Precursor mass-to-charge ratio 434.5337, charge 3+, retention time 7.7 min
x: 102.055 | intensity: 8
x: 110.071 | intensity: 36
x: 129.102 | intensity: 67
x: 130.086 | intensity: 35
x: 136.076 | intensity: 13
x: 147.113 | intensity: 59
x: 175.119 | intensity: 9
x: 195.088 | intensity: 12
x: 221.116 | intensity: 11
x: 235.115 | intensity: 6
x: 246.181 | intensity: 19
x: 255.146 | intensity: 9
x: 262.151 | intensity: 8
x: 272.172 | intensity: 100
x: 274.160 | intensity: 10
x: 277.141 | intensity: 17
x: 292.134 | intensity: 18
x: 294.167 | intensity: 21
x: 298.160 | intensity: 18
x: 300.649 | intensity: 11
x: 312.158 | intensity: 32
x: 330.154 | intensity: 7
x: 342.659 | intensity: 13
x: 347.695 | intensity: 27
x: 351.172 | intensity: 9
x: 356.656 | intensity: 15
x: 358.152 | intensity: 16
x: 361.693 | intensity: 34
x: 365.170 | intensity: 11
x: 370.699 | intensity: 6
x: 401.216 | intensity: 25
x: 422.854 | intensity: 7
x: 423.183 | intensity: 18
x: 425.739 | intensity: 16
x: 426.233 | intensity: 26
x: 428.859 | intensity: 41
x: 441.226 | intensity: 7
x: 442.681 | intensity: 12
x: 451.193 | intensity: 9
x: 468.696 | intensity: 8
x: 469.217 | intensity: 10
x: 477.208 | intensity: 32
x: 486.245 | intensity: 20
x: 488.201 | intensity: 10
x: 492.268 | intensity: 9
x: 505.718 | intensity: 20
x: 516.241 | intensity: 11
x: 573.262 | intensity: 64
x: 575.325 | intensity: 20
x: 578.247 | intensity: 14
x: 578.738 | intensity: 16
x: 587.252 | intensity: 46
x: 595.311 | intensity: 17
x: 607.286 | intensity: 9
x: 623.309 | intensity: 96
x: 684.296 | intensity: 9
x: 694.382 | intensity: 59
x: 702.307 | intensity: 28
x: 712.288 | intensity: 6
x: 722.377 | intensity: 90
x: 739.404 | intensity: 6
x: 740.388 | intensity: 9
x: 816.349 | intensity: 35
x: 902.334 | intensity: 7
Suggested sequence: KYGHNEGDEPR, 99%
Molecular formula: C54H80N18O20
Calculated mass: 1300.5796 Da
Precursor error: -0.3 ppm
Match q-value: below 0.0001
Taxon: Cellulophaga lytica
Neutral mass: 1300.579 Da
Residues whose order the peaks leave open: none
Fragment annotation: 102.055 imm E | 110.071 imm H | 136.076 imm Y | 175.119 y(1) | 195.088 GH internal | 235.115 b(4)-NH3^2 | 255.146 y(2)-NH3 | 272.172 y(2) | 292.134 b(5)-NH3^2 | 300.649 b(5)^2 | 356.656 b(6)-NH3^2 | 358.152 YGH internal | 365.170 b(6)^2 | 401.216 y(3) | 428.859 precursor-NH3^3 | 442.681 b(8)-NH3^2 | 451.193 b(8)^2 | 468.696 y(8)-NH3^2 | 469.217 b(4)-NH3 | 477.208 y(8)^2 | 486.245 b(4) | 505.718 y(9)^2 | 516.241 y(4) | 573.262 y(5) | 578.247 y(10)-H2O^2 | 578.738 y(10)-NH3^2 | 587.252 y(10)^2 | 684.296 y(6)-H2O | 702.307 y(6) | 816.349 y(7)
Probable co-eluting peptide: HRPTMVK, 2+, precursor 434.74. Ions: 147.113 y(1) | 246.181 y(2) | 294.167 b(2) | 492.268 b(4) | 575.325 y(5) | 623.309 b(5) | 722.377 b(6)

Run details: The study covers Cellulophaga lytica and Pseudosulfitobacter pseudonitzschiae. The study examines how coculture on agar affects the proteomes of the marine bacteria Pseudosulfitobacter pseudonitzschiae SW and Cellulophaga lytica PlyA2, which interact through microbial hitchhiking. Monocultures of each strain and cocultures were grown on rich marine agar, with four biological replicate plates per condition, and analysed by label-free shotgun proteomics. Conditions of this sample: material: cells from agar colonies; medium: RMAR agar (1.2% agar). Digest: trypsin. Instrument = Orbitrap Exploris 480; fragmentation = HCD.